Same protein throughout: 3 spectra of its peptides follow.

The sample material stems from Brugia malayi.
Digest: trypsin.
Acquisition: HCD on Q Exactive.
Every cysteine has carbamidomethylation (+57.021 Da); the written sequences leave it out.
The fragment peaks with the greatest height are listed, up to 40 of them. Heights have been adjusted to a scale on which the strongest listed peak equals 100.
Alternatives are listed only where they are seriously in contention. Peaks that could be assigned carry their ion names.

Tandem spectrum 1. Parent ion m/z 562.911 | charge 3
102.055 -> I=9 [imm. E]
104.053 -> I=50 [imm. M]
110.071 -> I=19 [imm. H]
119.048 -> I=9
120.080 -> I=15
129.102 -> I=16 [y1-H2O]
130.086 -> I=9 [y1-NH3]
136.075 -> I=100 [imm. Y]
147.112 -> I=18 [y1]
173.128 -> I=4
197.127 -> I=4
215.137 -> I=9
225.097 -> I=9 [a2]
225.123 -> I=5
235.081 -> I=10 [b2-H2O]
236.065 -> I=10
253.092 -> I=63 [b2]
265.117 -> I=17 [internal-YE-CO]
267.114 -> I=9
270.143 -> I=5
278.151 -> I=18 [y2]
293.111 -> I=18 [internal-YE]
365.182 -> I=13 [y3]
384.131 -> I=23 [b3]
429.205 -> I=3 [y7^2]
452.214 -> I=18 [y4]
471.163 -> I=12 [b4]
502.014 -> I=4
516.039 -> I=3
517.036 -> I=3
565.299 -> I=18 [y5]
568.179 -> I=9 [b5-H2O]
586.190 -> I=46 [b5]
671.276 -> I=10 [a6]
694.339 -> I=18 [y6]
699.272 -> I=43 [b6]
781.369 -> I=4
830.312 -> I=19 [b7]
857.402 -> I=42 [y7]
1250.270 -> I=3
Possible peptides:
1) DHMSDIMYELSSMK | 99%

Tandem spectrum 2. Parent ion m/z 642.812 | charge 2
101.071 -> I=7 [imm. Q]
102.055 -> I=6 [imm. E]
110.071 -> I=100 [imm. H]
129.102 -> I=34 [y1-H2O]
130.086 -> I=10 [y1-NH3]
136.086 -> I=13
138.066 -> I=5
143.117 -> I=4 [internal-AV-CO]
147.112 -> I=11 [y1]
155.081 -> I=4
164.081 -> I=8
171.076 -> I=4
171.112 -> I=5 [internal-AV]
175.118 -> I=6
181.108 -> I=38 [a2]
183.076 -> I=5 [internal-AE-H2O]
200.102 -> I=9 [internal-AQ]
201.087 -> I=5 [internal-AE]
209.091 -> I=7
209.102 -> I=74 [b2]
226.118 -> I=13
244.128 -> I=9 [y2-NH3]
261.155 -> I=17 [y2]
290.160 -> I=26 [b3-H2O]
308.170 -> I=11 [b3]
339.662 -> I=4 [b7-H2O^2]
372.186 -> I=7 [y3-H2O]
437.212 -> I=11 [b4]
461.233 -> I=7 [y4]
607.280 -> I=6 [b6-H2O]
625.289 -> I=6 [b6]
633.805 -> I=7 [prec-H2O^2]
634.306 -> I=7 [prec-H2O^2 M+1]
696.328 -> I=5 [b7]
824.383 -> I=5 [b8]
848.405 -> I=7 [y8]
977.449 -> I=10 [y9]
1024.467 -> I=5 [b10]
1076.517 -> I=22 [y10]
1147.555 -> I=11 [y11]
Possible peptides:
1) HAVESTAQAENK | 99%

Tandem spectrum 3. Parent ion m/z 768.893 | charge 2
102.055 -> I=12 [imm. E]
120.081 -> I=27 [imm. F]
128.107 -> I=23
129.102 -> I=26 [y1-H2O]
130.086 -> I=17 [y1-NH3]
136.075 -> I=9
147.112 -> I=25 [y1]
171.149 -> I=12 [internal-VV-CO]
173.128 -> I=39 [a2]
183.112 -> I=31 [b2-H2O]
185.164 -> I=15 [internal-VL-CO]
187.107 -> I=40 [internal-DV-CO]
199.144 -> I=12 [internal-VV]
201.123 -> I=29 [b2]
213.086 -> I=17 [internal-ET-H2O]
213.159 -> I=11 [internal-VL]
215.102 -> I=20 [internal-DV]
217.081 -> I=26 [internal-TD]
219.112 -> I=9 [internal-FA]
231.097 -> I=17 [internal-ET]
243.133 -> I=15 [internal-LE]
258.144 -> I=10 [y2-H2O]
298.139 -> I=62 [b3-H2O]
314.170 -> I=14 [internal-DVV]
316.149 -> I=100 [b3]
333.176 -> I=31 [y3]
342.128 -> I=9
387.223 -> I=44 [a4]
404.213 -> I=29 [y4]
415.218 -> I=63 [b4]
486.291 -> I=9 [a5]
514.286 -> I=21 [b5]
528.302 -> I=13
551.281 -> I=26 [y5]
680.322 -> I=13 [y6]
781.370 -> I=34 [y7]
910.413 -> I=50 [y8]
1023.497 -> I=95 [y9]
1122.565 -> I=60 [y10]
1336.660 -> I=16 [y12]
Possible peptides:
1) VTDVVLETEFAGEK | 99%

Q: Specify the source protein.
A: H(+)-transporting two-sector ATPase (bma-vha-13, A0A0J9XZN0).

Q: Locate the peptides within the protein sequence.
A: VTDVVLETEFAGEK (185-198), HAVESTAQAENK (551-562), DHMSDIMYELSSMK (570-583).

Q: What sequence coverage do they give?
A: The protein has 615 residues and they cover 40 of them (7%).